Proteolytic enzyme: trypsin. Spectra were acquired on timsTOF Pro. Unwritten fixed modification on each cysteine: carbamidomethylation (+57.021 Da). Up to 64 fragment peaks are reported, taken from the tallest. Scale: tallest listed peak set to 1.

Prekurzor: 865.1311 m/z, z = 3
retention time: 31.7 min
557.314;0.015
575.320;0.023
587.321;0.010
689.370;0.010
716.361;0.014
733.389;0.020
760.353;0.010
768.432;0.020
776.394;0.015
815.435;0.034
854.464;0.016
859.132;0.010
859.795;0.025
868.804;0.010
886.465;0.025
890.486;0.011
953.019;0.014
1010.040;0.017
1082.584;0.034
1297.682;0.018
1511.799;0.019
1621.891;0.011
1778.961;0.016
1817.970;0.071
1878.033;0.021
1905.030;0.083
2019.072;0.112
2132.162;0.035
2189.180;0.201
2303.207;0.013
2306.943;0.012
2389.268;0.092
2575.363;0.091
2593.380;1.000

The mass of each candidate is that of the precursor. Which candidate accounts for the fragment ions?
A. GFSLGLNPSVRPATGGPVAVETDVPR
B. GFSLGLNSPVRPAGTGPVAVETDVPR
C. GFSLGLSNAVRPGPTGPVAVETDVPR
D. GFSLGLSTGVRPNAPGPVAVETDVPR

B

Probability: 99%
Ions assigned:
y5 587.32
y6 716.36
y7 815.44
y8 886.47
y10 1082.58
y13 1297.68
y15^2 733.39
y16 1621.89
y18 1817.97
y19 1905.03
y19^2 953.02
y20 2019.07
y20^2 1010.04
y21 2132.16
y22 2189.18
y24 2389.27
b6 575.32
b7 689.37
b8 776.39
b16 1511.80
b18^2 854.46
b19 1778.96
b20 1878.03
b6-18 557.31
prec-18^3 859.13
prec 2593.38